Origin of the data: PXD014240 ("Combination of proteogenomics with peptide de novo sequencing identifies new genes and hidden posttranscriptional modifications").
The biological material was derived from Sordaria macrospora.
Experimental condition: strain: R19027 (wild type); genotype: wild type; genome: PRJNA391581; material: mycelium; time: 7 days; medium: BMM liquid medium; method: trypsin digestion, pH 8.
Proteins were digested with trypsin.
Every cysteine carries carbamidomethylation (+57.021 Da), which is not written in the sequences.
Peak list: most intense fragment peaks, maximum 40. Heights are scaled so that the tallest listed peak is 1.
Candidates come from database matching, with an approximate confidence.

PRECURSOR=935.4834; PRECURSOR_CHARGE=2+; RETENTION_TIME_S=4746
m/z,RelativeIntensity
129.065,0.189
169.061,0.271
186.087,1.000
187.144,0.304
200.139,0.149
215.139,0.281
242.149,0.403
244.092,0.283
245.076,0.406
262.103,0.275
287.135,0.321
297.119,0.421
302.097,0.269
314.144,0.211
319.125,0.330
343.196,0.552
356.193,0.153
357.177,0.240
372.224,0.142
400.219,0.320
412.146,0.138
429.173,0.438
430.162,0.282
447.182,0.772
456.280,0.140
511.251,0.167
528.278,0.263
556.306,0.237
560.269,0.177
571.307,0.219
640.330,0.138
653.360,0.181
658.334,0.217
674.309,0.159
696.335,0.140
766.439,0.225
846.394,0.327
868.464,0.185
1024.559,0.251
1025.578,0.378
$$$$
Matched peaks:
y_2 262.103
y_3 319.125
y_4 447.182
y_5 560.269
y_6 674.309
y_8 846.394
b_2 215.139
b_3 343.196
b_4 456.280
b_5 571.307
b_6 658.334
b_10 1024.559
y_2-H2O 244.092
y_2-NH3 245.076
y_3-NH3 302.097
y_4-H2O 429.173
b_6-H2O 640.330
a_2 187.144
internal-AN 186.087
internal-LQ 242.149
internal-TAN 287.135
internal-QGQ 314.144
internal-NIQ 356.193
internal-QLD 357.177
internal-TANI 400.219
Peptide call: TLQLDSPIGVTANIQGQD
Confidence: high, 99%
Elemental formula: C79H132N22O30 | Calculated mass: 1868.9480 Da | Bonds covered: 11 of 17 | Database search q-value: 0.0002 | Source protein: SMP-30/Gluconolactonase/LRE-like region domain-containing protein (SMACR_06488, A0A8S8ZM65) | Peptide ends: one end was not made by the enzyme | Residues whose order the peaks leave open: T1-L2, P7-V10, T11-A12, Q17-D18